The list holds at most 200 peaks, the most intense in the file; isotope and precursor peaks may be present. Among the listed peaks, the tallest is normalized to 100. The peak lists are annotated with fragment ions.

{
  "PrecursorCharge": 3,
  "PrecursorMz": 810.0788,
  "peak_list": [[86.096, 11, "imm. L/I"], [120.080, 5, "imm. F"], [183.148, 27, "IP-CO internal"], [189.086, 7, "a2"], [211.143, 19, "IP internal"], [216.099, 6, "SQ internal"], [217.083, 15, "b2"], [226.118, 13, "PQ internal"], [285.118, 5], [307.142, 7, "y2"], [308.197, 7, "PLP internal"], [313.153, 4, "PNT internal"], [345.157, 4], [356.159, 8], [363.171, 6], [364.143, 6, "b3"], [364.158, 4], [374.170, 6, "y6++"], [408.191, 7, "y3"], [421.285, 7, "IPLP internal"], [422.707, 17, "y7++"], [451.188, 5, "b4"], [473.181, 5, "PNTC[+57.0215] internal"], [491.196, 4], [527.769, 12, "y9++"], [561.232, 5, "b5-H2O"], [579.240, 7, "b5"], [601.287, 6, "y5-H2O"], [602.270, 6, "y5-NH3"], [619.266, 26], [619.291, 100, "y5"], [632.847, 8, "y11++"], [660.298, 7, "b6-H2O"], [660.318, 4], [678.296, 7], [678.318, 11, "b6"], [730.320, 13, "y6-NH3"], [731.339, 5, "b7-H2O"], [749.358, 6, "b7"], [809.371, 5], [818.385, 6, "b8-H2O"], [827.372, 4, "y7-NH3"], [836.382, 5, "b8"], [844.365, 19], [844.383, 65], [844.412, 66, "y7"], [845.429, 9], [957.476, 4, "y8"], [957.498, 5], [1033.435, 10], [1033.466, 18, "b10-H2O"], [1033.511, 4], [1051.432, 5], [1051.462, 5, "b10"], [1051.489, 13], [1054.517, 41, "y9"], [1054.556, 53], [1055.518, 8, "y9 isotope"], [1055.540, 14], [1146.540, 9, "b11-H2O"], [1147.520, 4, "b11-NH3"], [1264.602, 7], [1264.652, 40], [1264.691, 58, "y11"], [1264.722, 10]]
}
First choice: SEFSQVASNTIPLPLPQPNTC[+57.0215]K (99%)
Modifications: carbamidomethylation on C21 | Precursor error: +1.7 ppm | Intensity explained: 64% | Backbone bonds with an ion: 16 of 21 | Protein: Fibulin-2 (FBLN2, P98095) | Observed mass: 2427.215 Da | Order taken from the database: S1-E2, N9-T10, P12-L13, P18-N19, C21-K22

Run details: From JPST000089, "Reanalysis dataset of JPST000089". Sample from Homo sapiens. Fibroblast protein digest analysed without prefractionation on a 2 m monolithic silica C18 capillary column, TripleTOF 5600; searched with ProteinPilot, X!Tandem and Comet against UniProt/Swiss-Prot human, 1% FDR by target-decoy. Experimental condition: strain: TIG-120; material: dermal fibroblast cells. Digested with trypsin. Acquisition was done on TripleTOF 5600.